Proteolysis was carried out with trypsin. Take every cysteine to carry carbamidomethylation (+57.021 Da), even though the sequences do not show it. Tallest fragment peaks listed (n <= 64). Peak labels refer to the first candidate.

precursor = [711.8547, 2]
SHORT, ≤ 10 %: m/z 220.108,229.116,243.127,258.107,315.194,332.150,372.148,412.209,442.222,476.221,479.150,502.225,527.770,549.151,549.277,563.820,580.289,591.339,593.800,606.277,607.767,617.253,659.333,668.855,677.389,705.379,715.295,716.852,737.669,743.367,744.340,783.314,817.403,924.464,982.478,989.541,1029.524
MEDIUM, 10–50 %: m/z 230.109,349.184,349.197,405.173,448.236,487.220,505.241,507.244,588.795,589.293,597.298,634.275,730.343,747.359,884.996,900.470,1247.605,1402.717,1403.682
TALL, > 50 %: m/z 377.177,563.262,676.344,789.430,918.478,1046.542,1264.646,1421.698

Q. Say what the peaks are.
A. 448.236 [y4], 563.262 [y5], 676.344 [y6], 789.430 [y7], 918.478 [y8], 1046.542 [y9], 597.298 [y10^2], 1264.646 [y11], 230.109 [b3], 377.177 [b4], 505.241 [b5], 634.275 [b6], 747.359 [b7], 900.470 [y8-18], 588.795 [y10-17^2], 1247.605 [y11-17], 659.333 [y12-18^2], 487.220 [b5-18], 617.253 [b6-17], 730.343 [b7-17], 349.184 [a4], 229.116 [int ID], 258.107 [int QE], 405.173 [int FQE]

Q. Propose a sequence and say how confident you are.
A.
- SAAFQEIIDTAEK, 99%

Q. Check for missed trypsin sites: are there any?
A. No missed sites.

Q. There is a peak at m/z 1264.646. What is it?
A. m/z 1264.646 is identified as y11, representing the last 11 residues (AFQEIIDTAEK), charge 1+.

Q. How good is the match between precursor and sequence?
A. theoretical_mz=711.8592; error=-6.3 ppm.

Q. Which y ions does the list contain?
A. y4, y5, y6, y7, y8, y9, y10 and y11.